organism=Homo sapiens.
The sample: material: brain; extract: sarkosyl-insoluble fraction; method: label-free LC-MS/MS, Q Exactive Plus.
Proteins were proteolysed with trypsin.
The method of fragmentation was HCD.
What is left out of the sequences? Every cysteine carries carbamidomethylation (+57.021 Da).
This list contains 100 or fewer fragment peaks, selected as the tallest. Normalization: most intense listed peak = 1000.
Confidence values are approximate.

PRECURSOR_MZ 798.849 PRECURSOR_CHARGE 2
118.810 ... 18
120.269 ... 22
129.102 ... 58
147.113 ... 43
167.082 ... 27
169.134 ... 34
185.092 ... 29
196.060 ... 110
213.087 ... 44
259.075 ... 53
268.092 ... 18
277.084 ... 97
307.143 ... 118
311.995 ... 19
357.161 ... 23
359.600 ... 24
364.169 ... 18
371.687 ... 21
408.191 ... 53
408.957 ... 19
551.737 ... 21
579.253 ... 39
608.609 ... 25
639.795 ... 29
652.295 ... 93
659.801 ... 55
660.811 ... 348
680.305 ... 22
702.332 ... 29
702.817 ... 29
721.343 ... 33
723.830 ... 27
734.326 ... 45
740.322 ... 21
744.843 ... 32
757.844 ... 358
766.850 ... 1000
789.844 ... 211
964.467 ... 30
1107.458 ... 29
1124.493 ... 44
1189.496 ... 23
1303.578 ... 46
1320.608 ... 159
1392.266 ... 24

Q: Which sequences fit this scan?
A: EM[Oxidation]PVCRQTGNTCK, 99%

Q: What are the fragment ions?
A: {"y1-H2O": 129.10, "y1": 147.11, "b2-CH4SO": 213.09, "b2-H2O": 259.08, "b2": 277.08, "y2": 307.14, "internal PVC": 357.16, "y3": 408.19, "y5": 579.25, "y11-NH3++": 652.30, "y11++": 660.81, "y6": 680.31, "y12-CH4SO++": 702.33, "y12++": 734.33, "precursor-CH4SO++": 766.85, "precursor-H2O++": 789.84, "y8": 964.47, "y9-NH3": 1107.46, "y9": 1124.49, "b10": 1189.50, "y11-NH3": 1303.58, "y11": 1320.61}

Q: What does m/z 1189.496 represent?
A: m/z 1189.496 corresponds to b10, i.e. the first 10 residues (EMPVCRQTGN), charge 1+.

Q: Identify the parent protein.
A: Synaptophysin (SYP, P08247), residues 179 to 191.